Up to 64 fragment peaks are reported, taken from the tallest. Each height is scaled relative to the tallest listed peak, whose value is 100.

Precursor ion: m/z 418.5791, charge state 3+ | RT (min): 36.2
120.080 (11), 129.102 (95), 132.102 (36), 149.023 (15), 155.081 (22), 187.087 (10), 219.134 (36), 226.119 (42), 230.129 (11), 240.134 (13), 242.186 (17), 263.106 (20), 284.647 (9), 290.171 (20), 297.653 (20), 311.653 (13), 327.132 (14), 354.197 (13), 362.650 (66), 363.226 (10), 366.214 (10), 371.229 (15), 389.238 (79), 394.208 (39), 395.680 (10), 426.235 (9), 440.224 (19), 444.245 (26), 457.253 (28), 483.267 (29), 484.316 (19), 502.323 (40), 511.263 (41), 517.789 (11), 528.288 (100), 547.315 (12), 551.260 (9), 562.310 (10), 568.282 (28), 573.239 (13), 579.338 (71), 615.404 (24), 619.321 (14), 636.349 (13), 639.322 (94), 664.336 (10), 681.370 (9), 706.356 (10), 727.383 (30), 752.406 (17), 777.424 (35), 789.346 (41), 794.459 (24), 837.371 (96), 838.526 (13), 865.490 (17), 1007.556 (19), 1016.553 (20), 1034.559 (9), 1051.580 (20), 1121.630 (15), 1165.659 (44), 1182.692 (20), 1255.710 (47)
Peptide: APRDAQLIKEL (99%)
Mods: none
Formula: C55H96N16O17
Theoretical neutral mass: 1252.7139 Da
Explained intensity: 31%
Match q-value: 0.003
From protein: Persulfide dioxygenase ETHE1, mitochondrial (ETHE1, O95571)
Location: 58-68
Precursor neutral mass: 1252.715 Da
Explained peaks:
120.080 11 n/a
129.102 95 n/a
132.102 36 y1
149.023 15 n/a
155.081 22 n/a
187.087 10 n/a
219.134 36 n/a
226.119 42 n/a
230.129 11 n/a
240.134 13 n/a
242.186 17 n/a
263.106 20 n/a
284.647 9 n/a
290.171 20 n/a
297.653 20 n/a
311.653 13 b6-17^2
327.132 14 n/a
354.197 13 n/a
362.650 66 n/a
363.226 10 n/a
366.214 10 n/a
371.229 15 y3-18
389.238 79 y3
394.208 39 n/a
395.680 10 n/a
426.235 9 n/a
440.224 19 b4
444.245 26 n/a
457.253 28 n/a
483.267 29 a5
484.316 19 y4-18
502.323 40 y4
511.263 41 b5
517.789 11 n/a
528.288 100 n/a
547.315 12 n/a
551.260 9 n/a
562.310 10 n/a
568.282 28 internal-PRDAQ
573.239 13 n/a
579.338 71 n/a
615.404 24 y5
619.321 14 n/a
636.349 13 n/a
639.322 94 b6
664.336 10 n/a
681.370 9 internal-PRDAQL
706.356 10 n/a
727.383 30 n/a
752.406 17 b7
777.424 35 n/a
789.346 41 n/a
794.459 24 n/a
837.371 96 n/a
838.526 13 n/a
865.490 17 b8
1007.556 19 n/a
1016.553 20 n/a
1034.559 9 n/a
1051.580 20 n/a
1121.630 15 n/a
1165.659 44 y10-17
1182.692 20 y10
1255.710 47 n/a

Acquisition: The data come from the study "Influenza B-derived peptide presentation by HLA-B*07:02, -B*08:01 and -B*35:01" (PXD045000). The sample originates from Homo sapiens. Conditions of this sample: strain: C1R.B*07:02; material: B-lymphoblastoid cells; genotype: transfected with HLA-B*07:02; treatment: uninfected; extract: HLA class I peptides immunopurified with W6/32 antibody; fraction: pool 9. No protease digestion was performed before the peptides were measured. The data come from Q Exactive.